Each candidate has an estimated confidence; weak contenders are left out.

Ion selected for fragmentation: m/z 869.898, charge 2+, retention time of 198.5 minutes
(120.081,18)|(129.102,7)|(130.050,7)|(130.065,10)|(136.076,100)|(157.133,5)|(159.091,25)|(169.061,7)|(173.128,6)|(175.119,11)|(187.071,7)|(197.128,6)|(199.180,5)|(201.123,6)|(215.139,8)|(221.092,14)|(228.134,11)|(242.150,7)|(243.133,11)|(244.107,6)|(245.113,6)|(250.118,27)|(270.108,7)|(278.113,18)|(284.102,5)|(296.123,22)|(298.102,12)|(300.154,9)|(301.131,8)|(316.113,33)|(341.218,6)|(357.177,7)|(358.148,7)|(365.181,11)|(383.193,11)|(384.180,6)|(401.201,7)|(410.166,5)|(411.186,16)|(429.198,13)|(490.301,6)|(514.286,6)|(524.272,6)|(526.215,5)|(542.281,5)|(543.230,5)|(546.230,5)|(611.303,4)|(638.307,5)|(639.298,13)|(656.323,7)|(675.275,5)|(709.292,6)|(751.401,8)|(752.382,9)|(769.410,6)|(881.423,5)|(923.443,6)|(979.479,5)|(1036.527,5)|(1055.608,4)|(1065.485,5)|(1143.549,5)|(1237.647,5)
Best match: none found
Neutral mass: 1737.781 Da

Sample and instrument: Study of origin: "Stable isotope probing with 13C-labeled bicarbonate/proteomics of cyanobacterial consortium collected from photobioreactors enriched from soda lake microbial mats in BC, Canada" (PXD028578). The biological source of the sample is Phormidium sp. OSCR. Sample details: material: cell pellet; treatment: 13C-bicarbonate (2% 13C); setting: stirred photobioreactor, 16:8 h light:dark. Protease: trypsin. Acquired on Q Exactive with HCD.